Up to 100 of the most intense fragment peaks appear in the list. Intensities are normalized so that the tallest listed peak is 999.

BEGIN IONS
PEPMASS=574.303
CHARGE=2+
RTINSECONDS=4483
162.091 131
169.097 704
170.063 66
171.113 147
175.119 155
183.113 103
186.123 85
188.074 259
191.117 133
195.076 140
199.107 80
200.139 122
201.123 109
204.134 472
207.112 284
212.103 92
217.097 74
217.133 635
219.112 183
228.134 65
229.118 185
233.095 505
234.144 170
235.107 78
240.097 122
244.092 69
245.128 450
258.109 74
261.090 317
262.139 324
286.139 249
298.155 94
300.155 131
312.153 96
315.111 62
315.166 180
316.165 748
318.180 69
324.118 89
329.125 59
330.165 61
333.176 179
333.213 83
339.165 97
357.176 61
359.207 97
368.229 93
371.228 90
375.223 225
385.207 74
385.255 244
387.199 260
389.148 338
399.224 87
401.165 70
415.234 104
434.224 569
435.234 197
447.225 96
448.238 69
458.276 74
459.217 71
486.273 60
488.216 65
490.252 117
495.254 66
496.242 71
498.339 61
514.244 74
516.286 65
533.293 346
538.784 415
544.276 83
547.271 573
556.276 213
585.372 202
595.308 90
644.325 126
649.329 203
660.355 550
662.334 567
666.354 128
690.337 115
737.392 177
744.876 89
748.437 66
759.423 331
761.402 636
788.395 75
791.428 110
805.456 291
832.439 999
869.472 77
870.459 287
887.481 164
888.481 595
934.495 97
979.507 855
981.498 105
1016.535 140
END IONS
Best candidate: APFAVEVTEGK (99%)
Modified residues: none
Formula: C52H82N12O17
Share of listed intensity explained: 40%
Bond coverage: 9 of 10
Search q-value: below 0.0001
Protein match: Iron-binding zinc finger CDGSH type domain-containing protein (SPO0943, Q5LUV9)
Position in protein: 11-21
Protein's organism: Ruegeria pomeroyi
Observed mass: 1146.591 Da
Order taken from the database: G10-K11
Interpreted peaks: b2 at 169.097, y2-H2O at 186.123, y2 at 204.134, b3-H2O at 298.155, internal-AVE at 300.155, internal-EVT-H2O at 312.153, y3-H2O at 315.166, b3 at 316.165, internal-FAV at 318.180, internal-EVT at 330.165, y3 at 333.176, a4 at 359.207, b4 at 387.199, internal-AVEV at 399.224, internal-PFAV at 415.234, y4 at 434.224, internal-FAVE at 447.225, a5 at 458.276, b5 at 486.273, y9++ at 490.252, y5 at 533.293, y10++ at 538.784, internal-PFAVE at 544.276, y6-H2O at 644.325, y6 at 662.334, y7 at 761.402, y8 at 832.439, y9 at 979.507
Likely also present: FSSGPC[Carbamidomethyl]AKPPVFDVSK (3+), giving y2 at 234.144, b2 at 235.107, y3 at 333.213, y4 at 448.238, y5 at 595.308, y7 at 791.428, y8 at 888.481

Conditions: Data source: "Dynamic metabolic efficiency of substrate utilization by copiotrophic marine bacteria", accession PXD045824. The study covers Alteromonas macleodii and Ruegeria pomeroyi DSS-3. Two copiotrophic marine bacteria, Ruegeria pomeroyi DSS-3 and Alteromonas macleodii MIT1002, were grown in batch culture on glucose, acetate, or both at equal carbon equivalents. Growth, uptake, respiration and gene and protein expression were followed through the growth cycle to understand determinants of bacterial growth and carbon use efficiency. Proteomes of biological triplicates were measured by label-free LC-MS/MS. Conditions of this sample: strain: DSS-3; material: cells; medium: acetate. Protease: trypsin. Measured on Orbitrap Fusion.